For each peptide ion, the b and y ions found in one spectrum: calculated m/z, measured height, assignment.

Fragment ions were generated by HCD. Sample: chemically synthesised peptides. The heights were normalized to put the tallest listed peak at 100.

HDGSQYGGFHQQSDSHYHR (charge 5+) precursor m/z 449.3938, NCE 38
127.050 3 b2²⁺
175.119 94 y1
238.124 6 y3²⁺
253.093 93 b2
301.135 25 y7³⁺
306.654 27 y4²⁺
310.115 32 b3
312.178 53 y2
350.170 39 y5²⁺
397.147 36 b4
432.194 19 y10³⁺
451.199 6 y7²⁺
475.241 100 y3
481.217 7 y11³⁺
519.231 14 y13³⁺
525.205 37 b5
612.300 20 y4
647.787 11 y10²⁺
699.332 25 y5
814.359 12 y6
901.391 22 y7
1029.450 8 y8
1157.508 8 y9

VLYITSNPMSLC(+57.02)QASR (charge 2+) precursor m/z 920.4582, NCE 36
175.119 9 y1
213.160 49 b2
262.151 5 y2
333.188 6 y3
376.223 29 b3
461.247 6 y4
489.307 1 b4
525.247 2 y9²⁺
621.277 13 y5
734.361 9 y6
821.393 19 y7
952.434 9 y8
1049.487 100 y9
1163.530 17 y10
1250.562 30 y11
1351.609 35 y12
1464.693 9 y13
1627.757 1 y14

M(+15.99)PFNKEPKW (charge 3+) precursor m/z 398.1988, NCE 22
205.097 18 y1
215.626 7 y3²⁺
245.095 3 b2
280.147 1 y4²⁺
317.655 1 b5²⁺
333.192 8 y2
344.195 6 y5²⁺
382.176 26 b6²⁺
401.216 16 y6²⁺
430.245 100 y3
430.702 1 b7²⁺
474.751 21 y7²⁺
494.750 7 b8²⁺
506.207 5 b4
523.277 92 y8²⁺
559.287 8 y4
634.302 5 b5
687.382 1 y5
763.344 2 b6
801.425 3 y6
948.494 1 y7

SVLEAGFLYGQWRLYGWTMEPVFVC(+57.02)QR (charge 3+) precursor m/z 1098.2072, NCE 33
175.119 49 y1
187.108 40 b2
300.192 25 b3
429.234 15 b4
500.271 12 b5
562.277 13 y4
709.345 28 y5
905.466 100 y7
1034.509 37 y8
1157.056 24 y18²⁺
1165.549 25 y9
1238.588 31 y19²⁺
1266.597 13 y10
1295.130 17 y20²⁺
1397.175 23 y22²⁺
1432.694 12 y23²⁺

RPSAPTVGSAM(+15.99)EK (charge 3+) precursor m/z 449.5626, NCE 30
147.113 4 y1
247.618 1 y4²⁺
254.161 2 b2
255.145 6 b5²⁺
276.155 5 y2
291.134 4 y5²⁺
305.669 5 b6²⁺
319.644 2 y6²⁺
341.193 3 b3
383.714 1 b8²⁺
412.230 65 b4
423.191 10 y3
468.229 1 y9²⁺
494.228 17 y4
547.263 2 y11²⁺
581.260 16 y5
610.331 76 b6
638.281 100 y6
709.399 5 b7
737.350 13 y7
766.421 3 b8
838.398 4 y8

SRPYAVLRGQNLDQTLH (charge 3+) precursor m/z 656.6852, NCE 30
156.077 100 y1
244.140 10 b2
269.161 10 y2
370.208 3 y3
472.277 4 b8²⁺
498.267 4 y4
504.257 2 b4
613.294 2 y5
621.839 7 b11²⁺
674.362 3 b6
678.381 5 b12²⁺
735.894 50 b13²⁺
787.446 2 b7
799.924 17 b14²⁺
814.431 3 y14²⁺
840.421 2 y7
850.447 42 b15²⁺
862.958 14 y15²⁺
906.989 61 b16²⁺
1025.501 2 y9

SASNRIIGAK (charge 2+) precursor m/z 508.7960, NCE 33
147.113 100 y1
159.076 29 b2
218.150 28 y2
246.108 3 b3
258.630 5 b5²⁺
275.171 45 y3
315.172 4 b6²⁺
388.255 13 y4
429.761 9 y8²⁺
465.280 12 y9²⁺
516.253 46 b5

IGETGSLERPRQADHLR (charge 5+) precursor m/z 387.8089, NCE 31
171.113 6 b2
175.119 12 y1
213.135 2 y3²⁺
288.203 3 y2
370.196 3 y6²⁺
383.551 6 y9³⁺
425.262 15 y3
464.260 4 y11³⁺
493.271 9 y12³⁺
496.773 6 y8²⁺
512.278 55 y13³⁺
540.289 12 y4
545.961 100 y14³⁺
588.975 2 y15³⁺
611.326 2 y5
739.385 2 y6
739.403 2 y12²⁺